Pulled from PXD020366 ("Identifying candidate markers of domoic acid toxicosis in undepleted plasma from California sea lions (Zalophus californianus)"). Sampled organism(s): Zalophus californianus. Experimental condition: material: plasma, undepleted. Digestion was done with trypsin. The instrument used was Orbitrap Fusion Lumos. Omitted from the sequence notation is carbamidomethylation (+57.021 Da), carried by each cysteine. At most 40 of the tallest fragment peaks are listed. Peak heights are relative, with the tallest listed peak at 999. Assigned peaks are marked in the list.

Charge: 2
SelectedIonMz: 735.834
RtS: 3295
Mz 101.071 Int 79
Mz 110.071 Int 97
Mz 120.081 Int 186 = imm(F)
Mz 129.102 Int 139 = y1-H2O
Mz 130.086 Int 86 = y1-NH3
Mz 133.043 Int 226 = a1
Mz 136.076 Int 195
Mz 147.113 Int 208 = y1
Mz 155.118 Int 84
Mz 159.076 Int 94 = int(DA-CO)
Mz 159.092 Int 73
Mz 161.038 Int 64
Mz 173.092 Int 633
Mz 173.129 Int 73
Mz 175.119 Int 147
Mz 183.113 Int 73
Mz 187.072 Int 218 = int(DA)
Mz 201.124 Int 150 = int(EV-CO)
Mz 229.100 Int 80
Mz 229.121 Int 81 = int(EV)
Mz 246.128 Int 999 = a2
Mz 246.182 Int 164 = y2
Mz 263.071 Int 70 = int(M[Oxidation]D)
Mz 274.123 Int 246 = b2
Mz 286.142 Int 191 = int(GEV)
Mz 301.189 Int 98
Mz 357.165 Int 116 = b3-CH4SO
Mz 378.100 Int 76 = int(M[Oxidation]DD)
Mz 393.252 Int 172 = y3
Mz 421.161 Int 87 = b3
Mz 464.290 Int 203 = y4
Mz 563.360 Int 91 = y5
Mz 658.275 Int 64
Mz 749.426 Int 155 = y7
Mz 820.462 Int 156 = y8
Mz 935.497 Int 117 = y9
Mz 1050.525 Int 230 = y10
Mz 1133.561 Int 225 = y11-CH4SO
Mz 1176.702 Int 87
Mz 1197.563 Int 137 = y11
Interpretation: CLM[Oxidation]DDAGEVAFVK
How sure: 99%
Other candidates: -
Modifications: oxidation on M3; Chemical formula: C62H99N15O22S2; Intensity explained: 72%; Backbone bonds with an ion: 10 of 12; Protein: Serotransferrin (LOC113916747, A0A6J2CBT6); Position in protein: 218-230; Order not shown by the fragments: C1-L2, G7-E8